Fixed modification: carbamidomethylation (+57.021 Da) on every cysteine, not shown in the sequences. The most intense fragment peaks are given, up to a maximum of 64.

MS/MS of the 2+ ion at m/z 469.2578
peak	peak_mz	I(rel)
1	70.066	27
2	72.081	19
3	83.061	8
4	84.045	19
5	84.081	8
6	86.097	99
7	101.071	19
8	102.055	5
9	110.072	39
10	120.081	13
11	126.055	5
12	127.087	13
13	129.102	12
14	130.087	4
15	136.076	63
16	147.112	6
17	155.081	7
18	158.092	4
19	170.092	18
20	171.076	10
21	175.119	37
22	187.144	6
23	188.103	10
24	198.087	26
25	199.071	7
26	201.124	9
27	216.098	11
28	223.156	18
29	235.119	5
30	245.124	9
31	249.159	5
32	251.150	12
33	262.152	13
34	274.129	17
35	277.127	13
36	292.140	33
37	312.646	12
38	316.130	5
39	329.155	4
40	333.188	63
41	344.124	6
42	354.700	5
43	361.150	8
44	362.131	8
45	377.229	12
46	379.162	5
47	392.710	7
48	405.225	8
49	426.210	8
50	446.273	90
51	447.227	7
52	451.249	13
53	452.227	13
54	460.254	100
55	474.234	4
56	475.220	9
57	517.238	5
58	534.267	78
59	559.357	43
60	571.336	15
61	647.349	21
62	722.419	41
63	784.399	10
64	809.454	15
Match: QSYLLASR (prob. 99%)
Modified residues: none; Calculated monoisotopic mass: 936.5029 Da; Mass error: -2.0 ppm; Share of listed intensity explained: 57%; Bond coverage: 7 of 7; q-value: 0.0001; Protein match: Class I poly(R)-hydroxyalkanoic acid synthase (phaC, A0ABX6EGK6); Order not fixed by the main ion series: none
Fragment ions: 84.045 -> Imm-Q-NH3, 86.097 -> Imm-L/I, 101.071 -> a1, 136.076 -> Imm-Y, 158.092 -> y1-NH3, 175.119 -> y1, 188.103 -> a2, 198.087 -> b2-H2O, 199.071 -> b2-NH3, 216.098 -> b2, 245.124 -> y2-NH3, 262.152 -> y2, 333.188 -> y3, 361.150 -> b3-H2O, 362.131 -> b3-NH3, 379.162 -> b3, 446.273 -> y4, 460.254 -> precursor-H2O 2+, 474.234 -> b4-H2O, 475.220 -> b4-NH3, 559.357 -> y5, 722.419 -> y6, 809.454 -> y7

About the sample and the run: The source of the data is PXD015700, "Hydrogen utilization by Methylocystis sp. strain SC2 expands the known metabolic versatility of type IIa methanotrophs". Sample from Methylocystis hydrogenophila. Recorded for this sample: strain: SC2; material: cells. The protein sample was treated with trypsin for digestion. The peptides were measured on Q Exactive.